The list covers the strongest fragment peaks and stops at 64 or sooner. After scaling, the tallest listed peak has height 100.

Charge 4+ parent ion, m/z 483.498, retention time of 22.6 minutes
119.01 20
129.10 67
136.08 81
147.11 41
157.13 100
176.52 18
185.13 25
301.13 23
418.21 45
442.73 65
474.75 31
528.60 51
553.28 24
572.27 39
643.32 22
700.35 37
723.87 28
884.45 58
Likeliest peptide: ALYHKVDGYPSKDFYK
Reliability: 0.90
Modified residues: none | Elemental formula: C92H131N21O25 | Theoretical neutral mass: 1929.9625 Da | Bond coverage: 6 of 15 | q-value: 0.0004 | Protein: Ribulokinase (araB, A0A4P9C5G8) | Location: 206-221 | Taxon: Eubacterium maltosivorans | Precursor neutral mass: 1929.963 Da
Annotated peaks:
- 129.10: y1-H2O
- 136.08: Imm-Y
- 147.11: y1
- 157.13: a2
- 185.13: b2
- 301.13: internal-YH
- 442.73: b8++
- 528.60: y13+++
- 572.27: y4
- 723.87: y12++
- 884.45: b8

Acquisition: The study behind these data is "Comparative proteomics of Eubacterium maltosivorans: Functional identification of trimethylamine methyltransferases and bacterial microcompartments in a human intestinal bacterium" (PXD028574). Sample organism: Eubacterium maltosivorans. Experimental condition: material: cells; medium: basal medium with 2.5 g/L peptone and 2.5 g/L yeast extract; treatment: betaine; dose: 20 mM; time: late exponential phase. Enzymatic digestion was performed using trypsin. For these measurements the instrument was Orbitrap Exploris 480 and fragmentation was done by HCD.